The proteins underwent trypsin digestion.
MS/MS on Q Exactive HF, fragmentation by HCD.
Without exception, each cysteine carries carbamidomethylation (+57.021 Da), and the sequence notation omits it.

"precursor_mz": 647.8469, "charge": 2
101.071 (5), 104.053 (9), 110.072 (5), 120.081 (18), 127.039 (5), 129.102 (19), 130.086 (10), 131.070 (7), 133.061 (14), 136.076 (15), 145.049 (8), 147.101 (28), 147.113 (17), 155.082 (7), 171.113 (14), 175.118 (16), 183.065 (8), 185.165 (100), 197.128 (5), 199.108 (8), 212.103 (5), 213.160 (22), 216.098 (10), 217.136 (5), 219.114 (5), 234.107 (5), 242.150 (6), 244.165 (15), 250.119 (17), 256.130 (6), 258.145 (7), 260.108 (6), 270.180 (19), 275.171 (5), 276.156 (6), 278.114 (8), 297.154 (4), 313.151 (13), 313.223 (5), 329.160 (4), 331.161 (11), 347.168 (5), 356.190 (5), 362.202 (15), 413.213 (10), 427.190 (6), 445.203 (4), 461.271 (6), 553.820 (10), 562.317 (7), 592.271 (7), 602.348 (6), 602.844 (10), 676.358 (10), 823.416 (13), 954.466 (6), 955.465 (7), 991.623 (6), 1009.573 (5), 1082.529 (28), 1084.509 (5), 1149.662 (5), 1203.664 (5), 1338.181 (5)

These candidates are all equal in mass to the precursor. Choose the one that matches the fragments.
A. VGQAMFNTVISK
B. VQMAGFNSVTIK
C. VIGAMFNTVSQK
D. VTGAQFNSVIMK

Answer C: VIGAMFNTVSQK.

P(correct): 99%
Peak assignments: y1 at 147.11, y2 at 275.17, y3 at 362.20, y4 at 461.27, y5 at 562.32, y6 at 676.36, y7 at 823.42, y8 at 954.47, y10 at 1082.53, b2 at 213.16, b3 at 270.18, y1-H2O at 129.10, y1-NH3 at 130.09, y2-NH3 at 258.15, a2 at 185.17, internal-IG at 171.11, internal-NT at 216.10, internal-IGA at 242.15, imm. Q at 101.07, imm. M at 104.05, imm. F at 120.08, y8+i at 955.47